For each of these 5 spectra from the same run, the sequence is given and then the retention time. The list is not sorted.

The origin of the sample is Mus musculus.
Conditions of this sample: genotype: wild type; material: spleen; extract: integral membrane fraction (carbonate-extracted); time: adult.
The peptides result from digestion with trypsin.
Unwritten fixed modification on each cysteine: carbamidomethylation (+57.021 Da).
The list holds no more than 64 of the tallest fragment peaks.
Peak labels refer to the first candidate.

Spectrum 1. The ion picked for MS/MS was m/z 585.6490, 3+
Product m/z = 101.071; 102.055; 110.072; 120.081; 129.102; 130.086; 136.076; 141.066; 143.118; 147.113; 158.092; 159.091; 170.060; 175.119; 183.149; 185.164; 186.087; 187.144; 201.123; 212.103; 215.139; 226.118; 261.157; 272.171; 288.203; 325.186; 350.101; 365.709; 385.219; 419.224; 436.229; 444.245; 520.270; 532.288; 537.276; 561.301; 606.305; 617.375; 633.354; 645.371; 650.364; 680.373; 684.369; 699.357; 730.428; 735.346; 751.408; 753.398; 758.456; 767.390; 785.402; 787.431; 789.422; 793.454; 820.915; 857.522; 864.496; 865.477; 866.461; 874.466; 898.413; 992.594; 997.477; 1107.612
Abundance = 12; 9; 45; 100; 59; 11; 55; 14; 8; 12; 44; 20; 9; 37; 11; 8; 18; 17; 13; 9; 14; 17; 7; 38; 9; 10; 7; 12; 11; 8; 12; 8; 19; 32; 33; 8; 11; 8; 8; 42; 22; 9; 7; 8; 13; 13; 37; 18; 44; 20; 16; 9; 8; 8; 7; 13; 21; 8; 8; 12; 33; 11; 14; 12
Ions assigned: 120.08 (F immonium) | 129.10 (y1-H2O) | 136.08 (Y immonium) | 758.46 (b6) | 645.37 (b5) | 898.41 (y7) | 532.29 (b4) | 997.48 (y8) | 735.35 (y6) | 857.52 (b7) | 147.11 (y1) | 385.22 (b3) | 130.09 (y1-NH3) | 606.31 (y5) | 102.06 (E immonium) | 617.38 (a5)
Interpretation: RIDFILVYEDESKK (prob. 0.99)
Eluted at 102.1 min

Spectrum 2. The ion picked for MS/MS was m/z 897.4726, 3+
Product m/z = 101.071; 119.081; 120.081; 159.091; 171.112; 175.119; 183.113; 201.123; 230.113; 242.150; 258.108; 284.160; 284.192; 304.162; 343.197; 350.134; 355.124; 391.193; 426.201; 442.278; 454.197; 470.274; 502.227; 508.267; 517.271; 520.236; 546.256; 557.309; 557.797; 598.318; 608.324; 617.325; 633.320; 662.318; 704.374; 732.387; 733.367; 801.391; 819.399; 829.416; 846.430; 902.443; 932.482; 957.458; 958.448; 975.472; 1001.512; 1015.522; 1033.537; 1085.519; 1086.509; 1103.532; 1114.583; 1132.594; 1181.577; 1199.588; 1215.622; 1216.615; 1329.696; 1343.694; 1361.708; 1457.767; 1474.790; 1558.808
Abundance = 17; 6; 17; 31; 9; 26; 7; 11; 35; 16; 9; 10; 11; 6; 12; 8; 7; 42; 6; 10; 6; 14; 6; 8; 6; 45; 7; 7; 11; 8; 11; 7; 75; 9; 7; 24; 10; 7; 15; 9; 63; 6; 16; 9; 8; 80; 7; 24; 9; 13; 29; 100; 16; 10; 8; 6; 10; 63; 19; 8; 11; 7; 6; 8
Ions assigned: 1103.53 (y9) | 975.47 (y8) | 633.32 (y5) | 1216.62 (y10) | 846.43 (y7) | 520.24 (y4) | 391.19 (y3) | 230.11 (TQ internal) | 159.09 (W immonium) | 1086.51 (y9-NH3) | 175.12 (y1) | 732.39 (y6) | 1015.52 (b9-H2O) | 1329.70 (y11) | 120.08 (F immonium) | 101.07 (Q immonium) | 242.15 (QL internal) | 1114.58 (b10-H2O) | 932.48 (b8) | 819.40 (b7) | 470.27 (b4) | 1085.52 (y9-H2O) | 343.20 (TQL internal) | 201.12 (TV internal) | 1361.71 (b12) | 284.19 (b3) | 1132.59 (b10) | 442.28 (a4) | 258.11 (QE internal) | 957.46 (y8-H2O) | 171.11 (b2) | 1033.54 (b9) | 1343.69 (b12-H2O) | 1558.81 (y13) | 350.13 (SFD internal) | 958.45 (y8-NH3) | 183.11 (TV-H2O internal) | 1457.77 (y12) | 557.31 (b5) | 704.37 (b6) | 801.39 (b7-H2O) | 1474.79 (b13) | 1199.59 (y10-NH3) | 502.23 (y4-H2O) | 304.16 (y2)
Interpretation: IGLWSFDLTVTQLLQENVIESER (prob. 0.99)
Eluted at 145.5 min

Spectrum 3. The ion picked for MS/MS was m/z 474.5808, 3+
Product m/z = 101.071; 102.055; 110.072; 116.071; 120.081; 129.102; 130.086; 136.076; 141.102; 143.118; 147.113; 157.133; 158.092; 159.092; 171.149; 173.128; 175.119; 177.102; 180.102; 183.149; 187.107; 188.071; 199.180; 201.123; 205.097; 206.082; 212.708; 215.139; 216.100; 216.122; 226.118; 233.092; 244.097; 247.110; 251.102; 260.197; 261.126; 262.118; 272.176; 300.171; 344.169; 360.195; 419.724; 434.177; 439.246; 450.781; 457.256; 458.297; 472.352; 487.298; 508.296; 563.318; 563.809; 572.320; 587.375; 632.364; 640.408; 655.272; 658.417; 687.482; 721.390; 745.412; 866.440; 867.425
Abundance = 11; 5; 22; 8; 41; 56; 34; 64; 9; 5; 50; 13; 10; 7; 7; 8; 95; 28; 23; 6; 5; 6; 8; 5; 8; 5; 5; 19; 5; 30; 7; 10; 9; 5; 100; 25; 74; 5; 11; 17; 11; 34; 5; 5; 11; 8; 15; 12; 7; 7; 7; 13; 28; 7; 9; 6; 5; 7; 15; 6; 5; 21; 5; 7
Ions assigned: 251.10 (a2) | 136.08 (Y immonium) | 129.10 (y1-H2O) | 147.11 (y1) | 130.09 (y1-NH3) | 563.81 (y10-NH3^2) | 260.20 (y2) | 658.42 (y6) | 563.32 (y10-H2O^2) | 101.07 (Q immonium) | 587.38 (y5) | 450.78 (y8^2) | 472.35 (y4) | 508.30 (y9^2) | 572.32 (y10^2) | 640.41 (y6-H2O)
Interpretation: DYQDNKADVILK (prob. 0.99)
Eluted at 62.4 min

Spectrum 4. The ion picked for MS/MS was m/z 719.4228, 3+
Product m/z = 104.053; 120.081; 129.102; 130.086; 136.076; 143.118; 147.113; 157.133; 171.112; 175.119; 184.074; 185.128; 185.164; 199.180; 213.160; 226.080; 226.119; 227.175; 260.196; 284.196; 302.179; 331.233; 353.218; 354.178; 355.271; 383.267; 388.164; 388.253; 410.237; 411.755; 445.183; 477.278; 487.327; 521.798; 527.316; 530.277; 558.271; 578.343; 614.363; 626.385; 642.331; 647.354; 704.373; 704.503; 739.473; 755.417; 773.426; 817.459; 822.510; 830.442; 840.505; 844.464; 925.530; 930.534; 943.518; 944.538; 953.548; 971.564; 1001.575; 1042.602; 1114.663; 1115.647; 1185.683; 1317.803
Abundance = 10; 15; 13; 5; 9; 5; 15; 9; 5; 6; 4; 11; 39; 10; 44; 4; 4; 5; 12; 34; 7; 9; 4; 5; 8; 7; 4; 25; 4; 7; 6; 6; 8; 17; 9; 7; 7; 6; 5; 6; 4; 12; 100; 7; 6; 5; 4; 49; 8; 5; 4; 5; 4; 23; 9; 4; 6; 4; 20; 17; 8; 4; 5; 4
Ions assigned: 704.37 (y7) | 817.46 (y8) | 213.16 (b2) | 185.16 (a2) | 284.20 (b3) | 388.25 (y4) | 930.53 (y9) | 1001.58 (y10) | 1042.60 (b11) | 147.11 (y1) | 129.10 (y1-H2O) | 260.20 (y2) | 647.35 (y6) | 185.13 (LA internal) | 104.05 (M immonium) | 199.18 (LL-CO internal) | 157.13 (LA-CO internal) | 331.23 (y3) | 527.32 (b6) | 355.27 (a4) | 487.33 (y5) | 1114.66 (y11) | 822.51 (b9-H2O) | 383.27 (b4) | 626.39 (b7) | 739.47 (b8) | 953.55 (b10-H2O) | 227.18 (LL internal) | 143.12 (AV-CO internal) | 1185.68 (y12) | 130.09 (y1-NH3) | 171.11 (AV internal) | 971.56 (b10) | 388.16 (CVGA internal) | 840.51 (b9)
Interpretation: VLAVSGVLTMALALLGCVGALK (prob. 0.99)
Eluted at 153.8 min

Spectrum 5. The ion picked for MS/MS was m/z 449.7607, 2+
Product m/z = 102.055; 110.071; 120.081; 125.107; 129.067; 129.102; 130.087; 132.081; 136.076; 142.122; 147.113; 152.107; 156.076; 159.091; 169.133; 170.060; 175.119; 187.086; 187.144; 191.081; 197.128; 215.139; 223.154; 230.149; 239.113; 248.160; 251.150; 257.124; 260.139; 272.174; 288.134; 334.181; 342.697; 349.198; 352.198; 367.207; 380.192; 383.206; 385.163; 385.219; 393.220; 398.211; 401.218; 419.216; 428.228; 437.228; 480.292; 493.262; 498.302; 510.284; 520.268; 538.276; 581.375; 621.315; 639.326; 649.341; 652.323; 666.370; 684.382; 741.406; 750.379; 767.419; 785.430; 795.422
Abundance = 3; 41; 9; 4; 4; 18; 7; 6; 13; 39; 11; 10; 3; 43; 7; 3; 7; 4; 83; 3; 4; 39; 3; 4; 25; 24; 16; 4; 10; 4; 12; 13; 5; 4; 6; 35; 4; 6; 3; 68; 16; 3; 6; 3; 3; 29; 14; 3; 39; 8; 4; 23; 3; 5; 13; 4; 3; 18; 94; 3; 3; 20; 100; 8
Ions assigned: 785.43 (y6) | 684.38 (y5) | 187.14 (a2) | 385.22 (y3) | 159.09 (W immonium) | 110.07 (H immonium) | 498.30 (y4) | 215.14 (b2) | 367.21 (y3-H2O) | 437.23 (WLH internal) | 239.11 (HT internal) | 248.16 (y2) | 538.28 (TWLH internal) | 767.42 (y6-H2O) | 666.37 (y5-H2O) | 129.10 (y1-H2O) | 251.15 (LH internal) | 393.22 (y6^2) | 480.29 (y4-H2O) | 334.18 (y5-NH3^2) | 288.13 (TW internal) | 147.11 (y1) | 260.14 (TW-CO internal) | 130.09 (y1-NH3) | 383.21 (b3-H2O) | 352.20 (LHT internal) | 401.22 (b3) | 342.70 (y5^2) | 197.13 (b2-H2O) | 230.15 (y2-H2O) | 223.15 (LH-CO internal)
Interpretation: ITWLHTK (prob. 0.99)
Eluted at 60.2 min